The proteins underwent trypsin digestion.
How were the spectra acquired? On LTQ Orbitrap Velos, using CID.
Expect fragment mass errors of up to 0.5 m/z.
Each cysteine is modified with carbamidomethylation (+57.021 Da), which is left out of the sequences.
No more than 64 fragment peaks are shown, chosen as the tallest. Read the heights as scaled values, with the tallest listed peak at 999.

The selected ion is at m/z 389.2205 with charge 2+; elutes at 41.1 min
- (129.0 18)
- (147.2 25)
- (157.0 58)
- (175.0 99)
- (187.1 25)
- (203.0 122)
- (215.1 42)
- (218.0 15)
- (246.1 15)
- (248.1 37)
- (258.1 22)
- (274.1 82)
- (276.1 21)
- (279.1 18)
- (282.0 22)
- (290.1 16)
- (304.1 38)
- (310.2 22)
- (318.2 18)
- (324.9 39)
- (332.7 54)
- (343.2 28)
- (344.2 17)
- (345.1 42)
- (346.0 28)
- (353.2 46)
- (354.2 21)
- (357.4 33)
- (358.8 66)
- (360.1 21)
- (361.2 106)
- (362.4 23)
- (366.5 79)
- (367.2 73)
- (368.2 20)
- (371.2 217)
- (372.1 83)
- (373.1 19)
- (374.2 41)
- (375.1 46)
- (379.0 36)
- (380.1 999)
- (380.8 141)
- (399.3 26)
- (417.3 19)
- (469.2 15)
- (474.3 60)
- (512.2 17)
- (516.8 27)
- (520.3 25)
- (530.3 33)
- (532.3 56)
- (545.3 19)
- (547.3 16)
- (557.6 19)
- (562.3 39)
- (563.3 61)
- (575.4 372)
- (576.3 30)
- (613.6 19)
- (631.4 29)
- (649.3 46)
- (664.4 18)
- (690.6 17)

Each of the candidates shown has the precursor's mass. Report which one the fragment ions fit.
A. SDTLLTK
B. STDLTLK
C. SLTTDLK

SDTLLTK, option A. Matched b and y fragment ions: 12 for A, 8 for B and 5 for C.

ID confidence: 99%
Labelled peaks: 380.1 prec-18^2+, 575.4 y5, 203.0 b2, 361.2 y3, 175.0 a2, 474.3 y4, 304.1 b3, 248.1 y2, 530.3 b5, 576.3 y5 isotope, 631.4 b6, 343.2 y3-18, 147.2 y1, 362.4 y3 isotope, 276.1 a3